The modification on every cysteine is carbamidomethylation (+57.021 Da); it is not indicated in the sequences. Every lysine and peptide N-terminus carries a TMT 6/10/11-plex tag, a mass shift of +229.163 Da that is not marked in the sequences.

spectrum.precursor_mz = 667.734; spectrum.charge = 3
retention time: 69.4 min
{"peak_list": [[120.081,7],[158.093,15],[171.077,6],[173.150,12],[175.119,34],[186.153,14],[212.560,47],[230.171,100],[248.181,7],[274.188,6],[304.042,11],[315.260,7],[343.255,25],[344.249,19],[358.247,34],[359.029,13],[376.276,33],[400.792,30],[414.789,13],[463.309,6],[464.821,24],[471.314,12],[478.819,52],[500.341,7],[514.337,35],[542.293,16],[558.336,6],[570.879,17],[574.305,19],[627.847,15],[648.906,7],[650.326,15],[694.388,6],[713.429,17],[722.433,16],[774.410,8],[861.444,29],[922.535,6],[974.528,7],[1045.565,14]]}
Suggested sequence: KQLQALSSELAQAR (confident, 99%)
Theoretical neutral mass: 2000.1784 Da | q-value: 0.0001 | Neutral mass: 2000.180 Da | Order taken from the database: K1-Q2, S8-E9, L10-A13
Fragment matches: 175.119 = y1, 558.336 = y5, 774.410 = y7, 861.444 = y8, 974.528 = y9, 1045.565 = y10, 358.247 = b2++, 414.789 = b3++, 478.819 = b4++, 514.337 = b5++, 570.879 = b6++, 722.433 = b9++, 158.093 = y1-NH3, 648.906 = b8-H2O++, 713.429 = b9-H2O++, 230.171 = tag ion

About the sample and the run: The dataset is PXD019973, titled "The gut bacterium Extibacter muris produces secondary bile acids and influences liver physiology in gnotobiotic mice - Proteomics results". The analysed material came from Mus musculus. The protein sample was treated with trypsin for digestion. Note that the instrument was Q Exactive HF.